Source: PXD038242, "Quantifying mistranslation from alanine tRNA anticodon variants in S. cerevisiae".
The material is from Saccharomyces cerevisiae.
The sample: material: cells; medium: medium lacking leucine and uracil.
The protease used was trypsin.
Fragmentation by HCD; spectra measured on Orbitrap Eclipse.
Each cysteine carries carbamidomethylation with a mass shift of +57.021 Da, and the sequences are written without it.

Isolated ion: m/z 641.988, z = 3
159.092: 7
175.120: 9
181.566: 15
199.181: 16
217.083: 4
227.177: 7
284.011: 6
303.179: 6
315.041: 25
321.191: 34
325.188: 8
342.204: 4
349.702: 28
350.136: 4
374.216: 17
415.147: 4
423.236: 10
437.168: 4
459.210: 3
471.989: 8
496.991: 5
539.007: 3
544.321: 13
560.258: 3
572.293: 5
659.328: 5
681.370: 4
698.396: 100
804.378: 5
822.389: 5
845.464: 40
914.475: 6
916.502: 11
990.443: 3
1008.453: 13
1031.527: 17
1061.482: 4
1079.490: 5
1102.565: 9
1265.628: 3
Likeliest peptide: ILDTESYADAFGPK(ac)AQR
Assignment confidence: 99%
Other possibilities: n/a
Modified residues: acetylation on K14
Matched intensity: 83%
Precursor neutral mass: 1922.942 Da
Stretches of unproven order: T4-E5
Assigned peaks:
- y1+, 175.120
- a2+, 199.181
- int DT, 217.083
- b2+, 227.177
- y2+, 303.179
- y5++, 321.191
- int GPK(ac), 325.188
- b3+, 342.204
- y6++, 349.702
- int YAD, 350.136
- y3+, 374.216
- y7++, 423.236
- int SYAD, 437.168
- int LDTE, 459.210
- y4+, 544.321
- b5+, 572.293
- b6+, 659.328
- y6-NH3+, 681.370
- y6+, 698.396
- b7-H2O+, 804.378
- b7+, 822.389
- y7+, 845.464
- y8+, 916.502
- b9-H2O+, 990.443
- b9+, 1008.453
- y9+, 1031.527
- b10-H2O+, 1061.482
- b10+, 1079.490
- y10+, 1102.565
- y11+, 1265.628